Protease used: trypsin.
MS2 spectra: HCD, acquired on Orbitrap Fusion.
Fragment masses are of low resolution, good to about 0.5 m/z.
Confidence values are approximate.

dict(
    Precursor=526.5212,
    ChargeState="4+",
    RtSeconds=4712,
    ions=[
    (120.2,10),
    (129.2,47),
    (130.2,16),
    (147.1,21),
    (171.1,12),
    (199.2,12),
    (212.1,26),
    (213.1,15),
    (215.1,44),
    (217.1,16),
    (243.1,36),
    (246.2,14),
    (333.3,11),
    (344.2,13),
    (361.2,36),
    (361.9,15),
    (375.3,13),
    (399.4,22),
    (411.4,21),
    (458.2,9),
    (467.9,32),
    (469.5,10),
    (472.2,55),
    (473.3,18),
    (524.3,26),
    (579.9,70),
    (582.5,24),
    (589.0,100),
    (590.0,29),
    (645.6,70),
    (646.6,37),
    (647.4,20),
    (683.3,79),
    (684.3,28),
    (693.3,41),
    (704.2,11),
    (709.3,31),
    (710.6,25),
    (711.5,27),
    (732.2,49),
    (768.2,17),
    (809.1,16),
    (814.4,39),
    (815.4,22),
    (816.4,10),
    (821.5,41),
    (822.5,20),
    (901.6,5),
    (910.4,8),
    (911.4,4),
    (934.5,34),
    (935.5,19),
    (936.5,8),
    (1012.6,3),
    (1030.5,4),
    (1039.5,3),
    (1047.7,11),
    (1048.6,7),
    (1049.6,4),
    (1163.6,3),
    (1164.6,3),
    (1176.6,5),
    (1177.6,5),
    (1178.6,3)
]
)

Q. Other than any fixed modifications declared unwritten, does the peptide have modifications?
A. Nope.

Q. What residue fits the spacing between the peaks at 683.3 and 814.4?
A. The match is methionine (M): gap 131.1, residue mass 131.0.

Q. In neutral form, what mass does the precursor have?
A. 2102.056 Da, i.e. (m/z − 1.00728) × 4.

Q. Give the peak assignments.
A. 129.2 [y1-H2O] | 147.1 [y1] | 171.1 [b3 2+] | 246.2 [y2] | 333.3 [y3] | 411.4 [y7 2+] | 467.9 [y8 2+] | 472.2 [b4] | 473.3 [b4 isotope] | 524.3 [y9 2+] | 589.0 [y10 2+] | 645.6 [y11 2+] | 683.3 [b6] | 684.3 [b6 isotope] | 693.3 [y6] | 768.2 [y13 2+] | 814.4 [b7] | 815.4 [b7 isotope] | 821.5 [y7] | 822.5 [y7 isotope] | 910.4 [b8-NH3] | 911.4 [b8-NH3 isotope] | 934.5 [y8] | 935.5 [y8 isotope] | 1030.5 [y9-NH3] | 1039.5 [b9-NH3] | 1047.7 [y9] | 1048.6 [y9 isotope] | 1176.6 [y10] | 1177.6 [y10 isotope]

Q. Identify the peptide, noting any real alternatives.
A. {"KPDMPNMLEILKDMNSVK": "firm"}

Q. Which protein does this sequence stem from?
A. Mitochondrial fission regulator 1 (Mtfr1, Q99MB2), residues 230 to 247.